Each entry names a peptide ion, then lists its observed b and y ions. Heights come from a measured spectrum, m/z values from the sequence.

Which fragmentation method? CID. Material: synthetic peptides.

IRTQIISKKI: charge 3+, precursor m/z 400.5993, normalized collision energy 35
* 132.102 [23] y1+
* 186.124 [6] b3++
* 194.650 [19] y3++
* 238.166 [32] y4++
* 250.153 [63] b4++
* 260.197 [122] y2+
* 270.192 [29] b2+
* 294.708 [128] y5++
* 306.695 [95] b5++
* 351.250 [39] y6++
* 363.237 [115] b6++
* 371.240 [20] b3+
* 388.292 [111] y3+
* 406.753 [5] b7++
* 415.279 [1] y7++
* 465.803 [25] y8++
* 470.801 [31] b8++
* 475.324 [581] y4+
* 499.299 [423] b4+
* 534.848 [310] b9++
* 543.853 [999] y9++
* 588.408 [318] y5+
* 612.383 [447] b5+
* 701.492 [32] y6+
* 725.467 [28] b6+
* 812.499 [16] b7+
* 829.551 [1] y7+
* 940.594 [33] b8+

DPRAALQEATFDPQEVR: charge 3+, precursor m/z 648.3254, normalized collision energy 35
* 185.098 [4] b3++
* 202.119 [10] y3++
* 213.087 [27] b2+
* 256.135 [21] b5++
* 266.148 [7] y4++
* 274.187 [102] y2+
* 314.674 [231] y5++
* 369.188 [44] b3+
* 372.188 [77] y6++
* 376.706 [71] b7++
* 403.230 [48] y3+
* 440.225 [27] b4+
* 441.227 [169] b8++
* 445.722 [116] y7++
* 476.746 [527] b9++
* 496.246 [137] y8++
* 511.262 [141] b5+
* 527.270 [982] b10++
* 531.289 [118] y4+
* 531.764 [118] y9++
* 596.286 [160] y10++
* 600.804 [372] b11++
* 624.346 [256] b6+
* 628.341 [999] y5+
* 658.318 [211] b12++
* 660.315 [87] y11++
* 706.844 [83] b13++
* 743.368 [843] y6+
* 752.376 [126] y13++
* 752.405 [126] b7+
* 835.394 [361] b15++
* 865.945 [291] y15++
* 881.448 [127] b8+
* 884.929 [574] b16++
* 890.437 [535] y7+
* 914.471 [89] y16++
* 952.485 [152] b9+
* 991.484 [310] y8+
* 1053.532 [80] b10+
* 1062.521 [62] y9+
* 1191.564 [20] y10+
* 1200.601 [17] b11+
* 1315.628 [82] b12+
* 1319.623 [7] y11+

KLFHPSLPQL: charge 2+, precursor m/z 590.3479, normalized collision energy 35
* 242.186 [40] b2+
* 260.160 [19] y2+
* 312.187 [4] b5++
* 357.213 [558] y3+
* 389.255 [37] b3+
* 396.224 [3] y7++
* 412.245 [10] b7++
* 460.771 [43] b8++
* 470.297 [66] y4+
* 524.801 [999] b9++
* 526.300 [702] y9++
* 526.314 [702] b4+
* 557.329 [20] y5+
* 623.366 [23] b5+
* 654.382 [536] y6+
* 710.398 [43] b6+
* 791.441 [69] y7+
* 823.482 [715] b7+
* 920.535 [49] b8+
* 938.509 [35] y8+
* 1048.594 [26] b9+
* 1051.594 [40] y9+

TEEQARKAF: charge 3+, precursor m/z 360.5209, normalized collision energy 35
* 166.086 [10] y1+
* 183.113 [1] y3++
* 231.098 [117] b2+
* 237.123 [8] y2+
* 261.163 [2] y4++
* 296.682 [15] y5++
* 360.711 [2] y6++
* 365.218 [2] y3+
* 422.220 [3] b7++
* 425.233 [999] y7++
* 457.738 [20] b8++
* 488.199 [1] b4+
* 489.754 [320] y8++
* 521.319 [1] y4+
* 559.236 [1] b5+
* 592.357 [5] y5+
* 715.337 [1] b6+
* 720.415 [1] y6+

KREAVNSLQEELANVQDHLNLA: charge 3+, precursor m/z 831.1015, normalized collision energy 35
* 243.145 [16] b4++
* 284.166 [10] y5++
* 285.203 [28] b2+
* 317.182 [28] y3+
* 393.217 [22] b7++
* 414.246 [31] b3+
* 430.266 [24] y4+
* 449.759 [36] b8++
* 455.243 [34] y8++
* 485.283 [43] b4+
* 512.265 [26] y9++
* 513.788 [102] b9++
* 547.783 [37] y10++
* 567.325 [73] y5+
* 578.309 [249] b10++
* 584.352 [68] b5+
* 604.325 [50] y11++
* 642.831 [342] b11++
* 682.352 [167] y6+
* 698.394 [138] b6+
* 699.373 [665] b12++
* 733.368 [141] y13++
* 734.891 [600] b13++
* 791.913 [500] b14++
* 797.397 [146] y14++
* 810.410 [372] y7+
* 841.447 [273] b15++
* 897.455 [50] y16++
* 898.510 [135] b8+
* 905.476 [270] b16++
* 909.479 [162] y8+
* 954.477 [75] y17++
* 962.990 [184] b17++
* 1004.011 [68] y18++
* 1023.522 [393] y9+
* 1026.569 [85] b9+
* 1031.519 [183] b18++
* 1088.061 [433] b19++
* 1094.559 [382] y10+
* 1104.051 [47] y20++
* 1145.083 [999] b20++
* 1155.612 [43] b10+
* 1182.101 [231] y21++
* 1201.625 [52] b21++
* 1207.643 [110] y11+
* 1284.654 [46] b11+
* 1336.686 [39] y12+
* 1397.738 [15] b12+
* 1465.728 [39] y13+
* 1468.775 [7] b13+
* 1582.818 [2] b14+
* 1593.787 [8] y14+
* 1793.903 [2] y16+
* 1907.946 [2] y17+

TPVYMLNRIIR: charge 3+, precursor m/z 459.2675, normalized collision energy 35
* 175.119 [19] y1+
* 199.108 [64] b2+
* 201.147 [1] y3++
* 279.198 [3] y4++
* 288.203 [8] y2+
* 298.176 [62] b3+
* 336.219 [20] y5++
* 392.761 [83] y6++
* 401.287 [16] y3+
* 458.281 [1] y7++
* 488.258 [14] b8++
* 539.813 [492] y8++
* 544.800 [7] b9++
* 589.347 [999] y9++
* 592.280 [11] b5+
* 601.342 [2] b10++
* 637.874 [292] y10++
* 671.431 [2] y5+
* 705.364 [4] b6+
* 784.515 [1] y6+
* 819.407 [1] b7+
* 975.508 [1] b8+
* 1088.592 [1] b9+

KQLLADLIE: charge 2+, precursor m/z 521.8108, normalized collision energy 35
* 148.060 [49] y1+
* 242.168 [5] b4++
* 257.161 [6] b2+
* 261.145 [160] y2+
* 335.200 [3] b6++
* 370.245 [53] b3+
* 374.229 [35] y3+
* 391.742 [116] b7++
* 448.284 [629] b8++
* 483.329 [139] b4+
* 489.255 [164] y4+
* 554.366 [252] b5+
* 560.293 [85] y5+
* 669.393 [86] b6+
* 673.377 [52] y6+
* 782.477 [683] b7+
* 786.461 [24] y7+
* 895.561 [999] b8+
* 914.519 [3] y8+

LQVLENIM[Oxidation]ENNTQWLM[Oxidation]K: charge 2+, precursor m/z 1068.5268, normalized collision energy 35
* 341.218 [94] b3+
* 407.232 [307] y3+
* 454.302 [80] b4+
* 525.755 [21] y8++
* 583.345 [187] b5+
* 590.277 [8] y9++
* 593.312 [711] y4+
* 697.388 [107] b6+
* 720.336 [81] y11++
* 721.370 [367] y5+
* 777.358 [22] y12++
* 810.472 [410] b7+
* 822.418 [333] y6+
* 841.879 [60] y13++
* 898.421 [132] y14++
* 936.461 [243] y7+
* 957.507 [164] b8+
* 1050.504 [999] y8+
* 1086.550 [96] b9+
* 1179.546 [275] y9+
* 1200.593 [143] b10+
* 1314.636 [148] b11+
* 1326.582 [730] y10+
* 1415.683 [176] b12+
* 1439.666 [182] y11+
* 1543.742 [265] b13+
* 1553.709 [391] y12+
* 1682.751 [175] y13+
* 1729.821 [248] b14+
* 1795.835 [83] y14+
* 1842.906 [114] b15+
* 1894.904 [35] y15+
* 1989.941 [27] b16+

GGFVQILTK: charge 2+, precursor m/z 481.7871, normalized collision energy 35
* 147.113 [62] y1+
* 248.160 [689] y2+
* 262.119 [268] b3+
* 351.231 [22] y6++
* 361.187 [555] b4+
* 361.245 [555] y3+
* 424.766 [521] y7++
* 453.276 [15] y8++
* 474.329 [298] y4+
* 489.246 [52] b5+
* 602.330 [999] b6+
* 602.387 [999] y5+
* 701.456 [509] y6+
* 715.414 [895] b7+
* 816.461 [299] b8+
* 848.524 [28] y7+

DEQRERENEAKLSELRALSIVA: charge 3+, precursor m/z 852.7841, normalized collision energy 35
* 245.077 [24] b2+
* 265.122 [3] b4++
* 302.207 [59] y3+
* 365.235 [58] y7++
* 373.135 [40] b3+
* 389.239 [34] y4+
* 407.694 [127] b6++
* 472.215 [267] b7++
* 486.298 [79] y9++
* 502.324 [30] y5+
* 529.237 [349] b4+
* 573.361 [52] y6+
* 586.356 [74] y11++
* 593.758 [658] b9++
* 629.276 [196] b10++
* 650.403 [144] y12++
* 658.279 [352] b5+
* 685.922 [265] y13++
* 693.324 [609] b11++
* 729.462 [250] y7+
* 749.866 [283] b12++
* 750.443 [193] y14++
* 793.382 [266] b13++
* 807.465 [535] y15++
* 842.546 [999] y8+
* 857.903 [253] b14++
* 914.445 [266] b15++
* 943.423 [102] b7+
* 950.037 [989] y17++
* 971.588 [301] y9+
* 992.496 [267] b16++
* 1014.558 [255] y18++
* 1028.014 [115] b17++
* 1057.466 [136] b8+
* 1058.620 [754] y10+
* 1084.556 [222] b18++
* 1092.608 [99] y19++
* 1128.072 [205] b19++
* 1156.638 [121] y20++
* 1171.704 [611] y11+
* 1184.614 [420] b20++
* 1186.508 [76] b9+
* 1221.159 [10] y21++
* 1257.545 [59] b10+
* 1299.799 [224] y12+
* 1370.837 [408] y13+
* 1385.640 [32] b11+
* 1498.724 [6] b12+
* 1499.879 [56] y14+
* 1585.756 [2] b13+
* 1613.922 [96] y15+
* 1742.965 [29] y16+

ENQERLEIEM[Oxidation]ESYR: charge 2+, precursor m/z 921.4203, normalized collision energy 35
* 338.182 [35] y2+
* 372.151 [10] b3+
* 425.214 [323] y3+
* 450.215 [6] b7++
* 501.194 [15] b4+
* 506.757 [5] b8++
* 536.734 [12] y8++
* 554.257 [57] y4+
* 593.276 [2] y9++
* 644.796 [8] b10++
* 657.295 [102] b5+
* 671.327 [328] y10++
* 701.292 [237] y5+
* 709.317 [11] b11++
* 735.848 [54] y11++
* 770.379 [80] b6+
* 799.878 [28] y12++
* 830.335 [79] y6+
* 834.365 [20] b13++
* 856.899 [999] y13++
* 899.422 [449] b7+
* 943.419 [199] y7+
* 1012.506 [111] b8+
* 1072.462 [87] y8+
* 1141.548 [490] b9+
* 1185.546 [121] y9+
* 1288.584 [41] b10+
* 1341.647 [3] y10+
* 1417.626 [181] b11+
* 1470.689 [4] y11+
* 1504.658 [31] b12+
* 1667.722 [35] b13+
* 1712.791 [4] y13+

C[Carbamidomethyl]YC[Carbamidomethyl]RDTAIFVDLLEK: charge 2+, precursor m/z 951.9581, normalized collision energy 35
* 276.155 [20] y2+
* 324.101 [17] b2+
* 389.239 [130] y3+
* 432.247 [15] y7++
* 464.176 [19] b7++
* 484.132 [15] b3+
* 502.324 [426] y4+
* 520.718 [81] b8++
* 524.308 [18] y9++
* 594.252 [219] b9++
* 617.350 [228] y5+
* 632.345 [63] y11++
* 640.233 [56] b4+
* 643.786 [113] b10++
* 701.300 [278] b11++
* 710.396 [20] y12++
* 716.419 [143] y6+
* 755.260 [181] b5+
* 757.842 [81] b12++
* 790.411 [87] y13++
* 814.384 [104] b13++
* 856.308 [140] b6+
* 863.487 [420] y7+
* 927.345 [298] b7+
* 976.571 [85] y8+
* 1040.429 [999] b8+
* 1047.609 [40] y9+
* 1148.656 [248] y10+
* 1187.497 [268] b9+
* 1263.683 [51] y11+
* 1286.566 [483] b10+
* 1401.593 [789] b11+
* 1419.784 [3] y12+
* 1514.677 [167] b12+
* 1579.815 [3] y13+
* 1627.761 [366] b13+
* 1756.803 [217] b14+

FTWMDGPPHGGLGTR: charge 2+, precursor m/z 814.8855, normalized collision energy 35
* 249.123 [5] b2+
* 276.167 [4] y2+
* 333.188 [41] y3+
* 349.191 [10] y7++
* 397.717 [3] y8++
* 435.203 [68] b3+
* 446.243 [39] y9++
* 446.272 [39] y4+
* 474.754 [105] y10++
* 503.294 [59] y5+
* 532.268 [49] y11++
* 535.232 [10] b9++
* 560.315 [217] y6+
* 566.243 [14] b4+
* 592.253 [6] b11++
* 597.788 [93] y12++
* 648.795 [3] b12++
* 677.306 [4] b13++
* 681.270 [288] b5+
* 690.828 [386] y13++
* 697.374 [55] y7+
* 738.292 [34] b6+
* 741.351 [54] y14++
* 794.427 [134] y8+
* 835.344 [2] b7+
* 891.480 [404] y9+
* 932.397 [12] b8+
* 948.501 [999] y10+
* 1063.528 [284] y11+
* 1069.456 [134] b9+
* 1126.477 [49] b10+
* 1183.499 [15] b11+
* 1194.568 [125] y12+
* 1296.583 [64] b12+
* 1353.604 [19] b13+
* 1380.648 [25] y13+
* 1454.652 [29] b14+
* 1481.695 [1] y14+

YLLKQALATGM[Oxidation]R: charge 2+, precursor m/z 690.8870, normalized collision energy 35
* 277.155 [297] b2+
* 322.154 [16] y2+
* 359.218 [3] b6++
* 368.195 [2] y7++
* 379.176 [100] y3+
* 390.239 [133] b3+
* 415.760 [10] b7++
* 432.224 [13] y8++
* 451.279 [8] b8++
* 480.223 [203] y4+
* 496.271 [287] y9++
* 501.803 [11] b9++
* 518.334 [87] b4+
* 551.261 [342] y5+
* 552.813 [446] y10++
* 609.355 [76] y11++
* 646.392 [323] b5+
* 664.345 [314] y6+
* 717.429 [133] b6+
* 735.382 [598] y7+
* 830.513 [219] b7+
* 863.440 [999] y8+
* 901.551 [195] b8+
* 991.535 [226] y9+
* 1002.598 [68] b9+
* 1059.620 [18] b10+
* 1104.619 [90] y10+
* 1206.655 [27] b11+
* 1217.703 [2] y11+